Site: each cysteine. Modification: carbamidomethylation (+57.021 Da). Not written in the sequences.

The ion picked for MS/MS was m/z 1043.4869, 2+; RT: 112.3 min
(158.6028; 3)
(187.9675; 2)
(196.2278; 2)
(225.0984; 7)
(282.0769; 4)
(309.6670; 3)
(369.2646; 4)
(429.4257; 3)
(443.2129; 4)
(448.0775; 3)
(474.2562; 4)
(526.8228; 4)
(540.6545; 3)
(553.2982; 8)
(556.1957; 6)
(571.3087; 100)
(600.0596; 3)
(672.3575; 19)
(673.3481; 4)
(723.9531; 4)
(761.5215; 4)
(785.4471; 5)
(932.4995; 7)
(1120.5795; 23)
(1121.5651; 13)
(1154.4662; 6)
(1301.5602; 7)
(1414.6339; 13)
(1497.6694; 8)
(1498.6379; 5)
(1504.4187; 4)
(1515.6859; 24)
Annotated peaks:
y4: 474.2562
y5: 571.3087
y6: 672.3575
y7: 785.4471
y8: 932.4995
b2: 225.0984
b5: 556.1957
b10: 1154.4662
b11: 1301.5602
b12: 1414.6339
b13: 1515.6859
y5-H2O: 553.2982
b13-H2O: 1497.6694
b13-NH3: 1498.6379
What it could be:
- HSSEDQENNLFITPPTEK, 90%
Mods: none; Mass error: -2.8 ppm; Share of listed intensity explained: 70%; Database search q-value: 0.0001; Measured neutral mass: 2084.959 Da; Residues the ladder does not order: H1-S2, S3-D5, Q6-L10, P15-K18

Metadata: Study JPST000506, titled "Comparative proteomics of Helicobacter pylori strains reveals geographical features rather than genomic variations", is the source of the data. The sample: organism: Helicobacter pylori. Protease for the digest: trypsin.